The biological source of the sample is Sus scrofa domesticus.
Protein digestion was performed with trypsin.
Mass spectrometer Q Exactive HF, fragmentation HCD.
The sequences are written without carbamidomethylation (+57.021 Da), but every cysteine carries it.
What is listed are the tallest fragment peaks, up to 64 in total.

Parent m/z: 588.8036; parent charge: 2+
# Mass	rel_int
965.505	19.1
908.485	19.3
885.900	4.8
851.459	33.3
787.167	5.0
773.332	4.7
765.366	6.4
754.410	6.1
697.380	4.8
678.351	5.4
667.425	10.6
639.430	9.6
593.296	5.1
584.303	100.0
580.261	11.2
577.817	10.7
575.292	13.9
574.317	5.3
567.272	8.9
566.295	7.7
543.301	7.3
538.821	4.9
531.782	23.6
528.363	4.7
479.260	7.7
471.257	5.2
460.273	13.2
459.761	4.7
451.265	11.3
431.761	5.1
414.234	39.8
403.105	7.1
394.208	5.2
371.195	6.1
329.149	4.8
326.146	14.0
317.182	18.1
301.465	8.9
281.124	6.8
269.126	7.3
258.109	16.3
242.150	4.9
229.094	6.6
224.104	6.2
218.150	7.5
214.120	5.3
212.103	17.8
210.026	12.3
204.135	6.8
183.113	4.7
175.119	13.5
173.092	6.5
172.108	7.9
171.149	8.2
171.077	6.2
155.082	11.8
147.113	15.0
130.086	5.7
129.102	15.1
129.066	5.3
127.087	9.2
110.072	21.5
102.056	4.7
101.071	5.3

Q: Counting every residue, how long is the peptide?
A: The peptide has 11 residues.

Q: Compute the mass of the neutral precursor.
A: Take the m/z, subtract 1.00728, multiply what remains by 2, and you get 1175.593 Da.

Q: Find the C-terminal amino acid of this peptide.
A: K = lysine.

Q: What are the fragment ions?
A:
y10(2+)	531.782
y8	908.485
y9	965.505
b2	212.103
y1-H2O	129.102
y1	147.113
b3	269.126
y2	204.135
y1-NH3	130.086

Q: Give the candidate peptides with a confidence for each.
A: NPGNLYDKAGK, probability 98%

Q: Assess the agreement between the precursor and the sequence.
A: The deviation from the calculated m/z of 588.8040 is -0.7 ppm.